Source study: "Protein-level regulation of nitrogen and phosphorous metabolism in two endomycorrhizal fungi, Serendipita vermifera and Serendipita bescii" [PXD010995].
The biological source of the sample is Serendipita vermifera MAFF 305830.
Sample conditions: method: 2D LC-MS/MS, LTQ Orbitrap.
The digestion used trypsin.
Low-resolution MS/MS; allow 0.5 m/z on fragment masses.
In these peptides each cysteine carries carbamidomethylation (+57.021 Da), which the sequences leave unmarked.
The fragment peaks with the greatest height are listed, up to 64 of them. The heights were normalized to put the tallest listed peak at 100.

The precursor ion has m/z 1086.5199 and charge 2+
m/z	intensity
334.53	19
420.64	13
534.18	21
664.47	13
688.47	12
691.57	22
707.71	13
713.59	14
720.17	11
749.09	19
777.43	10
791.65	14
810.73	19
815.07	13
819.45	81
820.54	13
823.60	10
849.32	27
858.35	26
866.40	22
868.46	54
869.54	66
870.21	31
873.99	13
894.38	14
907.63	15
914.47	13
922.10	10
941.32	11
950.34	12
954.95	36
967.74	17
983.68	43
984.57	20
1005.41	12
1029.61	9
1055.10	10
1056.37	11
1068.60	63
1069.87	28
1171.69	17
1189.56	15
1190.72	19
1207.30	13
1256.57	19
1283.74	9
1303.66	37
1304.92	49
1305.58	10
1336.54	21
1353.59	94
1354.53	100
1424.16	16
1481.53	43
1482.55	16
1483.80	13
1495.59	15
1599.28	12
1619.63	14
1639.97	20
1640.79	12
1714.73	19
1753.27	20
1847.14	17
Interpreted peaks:
* 868.46 = y8+
* 983.68 = y9+
* 1256.57 = y12+
* 1353.59 = y13+
* 1481.53 = y15+
* 866.40 = y17++
* 691.57 = b6+
* 819.45 = b8+
* 1189.56 = b12+
* 1304.92 = b13+
* 1639.97 = b16+
* 1336.54 = y13-NH3+
* 1714.73 = y17-NH3+
* 1171.69 = b12-H2O+
* 791.65 = a8+
* 820.54 = b8+ isotope
* 984.57 = y9+ isotope
* 1354.53 = y13+ isotope
* 1482.55 = y15+ isotope
* 1640.79 = b16+ isotope
Hits: {"VIIDLHGAPGSQ[Deamidated]N[Deamidated]GYDNSGQK": 0.60, "VIIDLHGAPGSQN[Deamidated]GYDNSGQ[Deamidated]K": 0.10, "VIIDLHGAPGSQ[Deamidated]NGYDNSGQ[Deamidated]K": 0.05, "something else": 0.25}
The peaks do not settle the modification site.
Measured neutral mass: 2171.025 Da